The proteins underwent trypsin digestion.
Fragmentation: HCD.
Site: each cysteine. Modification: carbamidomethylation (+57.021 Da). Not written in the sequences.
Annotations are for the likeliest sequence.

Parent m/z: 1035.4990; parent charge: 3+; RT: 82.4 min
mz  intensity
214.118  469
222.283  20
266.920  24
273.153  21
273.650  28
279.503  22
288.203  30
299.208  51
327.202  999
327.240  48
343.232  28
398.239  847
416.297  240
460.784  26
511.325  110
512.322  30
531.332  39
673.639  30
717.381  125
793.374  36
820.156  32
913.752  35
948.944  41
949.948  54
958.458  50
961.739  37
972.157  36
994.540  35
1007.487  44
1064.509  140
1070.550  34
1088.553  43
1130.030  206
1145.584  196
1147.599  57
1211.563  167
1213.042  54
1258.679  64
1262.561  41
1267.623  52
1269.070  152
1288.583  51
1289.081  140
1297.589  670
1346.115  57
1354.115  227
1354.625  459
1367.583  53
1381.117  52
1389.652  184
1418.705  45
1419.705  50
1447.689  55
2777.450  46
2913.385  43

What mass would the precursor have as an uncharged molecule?
3103.475 Da [(m/z − 1.00728) × 3].

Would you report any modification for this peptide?
Yes, it carries carbamylation on the N-terminus.

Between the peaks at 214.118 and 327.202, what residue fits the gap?
Peak-to-peak difference 113.084; matches leucine or isoleucine (L/I), residue mass 113.084.

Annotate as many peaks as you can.
327.202 b3, 398.239 b4, 1297.589 y23++, 214.118 b2, 1354.625 y24++ iso1, 416.297 y3, 1354.115 y24++, 1130.030 y20++, 1145.584 y11, 1389.652 y25++, 1211.563 y21++, 1269.070 y22++, 1064.509 y19++, 1289.081 y23-NH3++, 717.381 y6, 511.325 b5, 1258.679 y12, 1381.117 y25-NH3++, 1288.583 y23-H2O++, 299.208 a3, 1419.705 y13 iso1, 1418.705 y13, 1007.487 y18++, 1088.553 y10, 948.944 y17-H2O++, 531.332 y4, 1070.550 y10-H2O

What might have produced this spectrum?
{"(carb)-GLLALGDYMNVQCHACIGGTNVGEDIRK": "99%"}